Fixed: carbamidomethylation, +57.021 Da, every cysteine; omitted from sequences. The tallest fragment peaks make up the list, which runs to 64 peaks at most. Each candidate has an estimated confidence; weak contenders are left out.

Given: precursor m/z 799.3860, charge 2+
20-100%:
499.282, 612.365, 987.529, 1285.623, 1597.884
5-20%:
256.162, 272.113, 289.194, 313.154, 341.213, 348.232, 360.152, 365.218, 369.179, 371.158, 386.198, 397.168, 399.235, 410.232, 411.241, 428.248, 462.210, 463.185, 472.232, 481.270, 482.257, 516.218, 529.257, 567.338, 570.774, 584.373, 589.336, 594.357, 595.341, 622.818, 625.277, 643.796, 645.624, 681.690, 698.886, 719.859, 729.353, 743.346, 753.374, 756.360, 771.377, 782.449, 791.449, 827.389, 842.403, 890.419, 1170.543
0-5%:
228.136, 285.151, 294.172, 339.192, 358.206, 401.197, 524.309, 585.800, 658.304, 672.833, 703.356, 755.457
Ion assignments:
y2 313.15
y6 756.36
y7 827.39
y10 1170.54
b3 256.16
b5 428.25
b7 658.30
b8 771.38
b12(2+) 585.80
b13 1285.62
b5-18 410.23
b8-18 753.37
Rank 1: AALTADDIAKEADFF (99%)
Modifications: none; Chemical formula: C72H108N16O25; Monoisotopic mass: 1596.7672 Da; Share of listed intensity explained: 22%; Backbone bonds with an ion: 7 of 14; Observed mass: 1596.757 Da; Cleavage: one end was not made by the enzyme

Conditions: The proteins were cleaved with trypsin.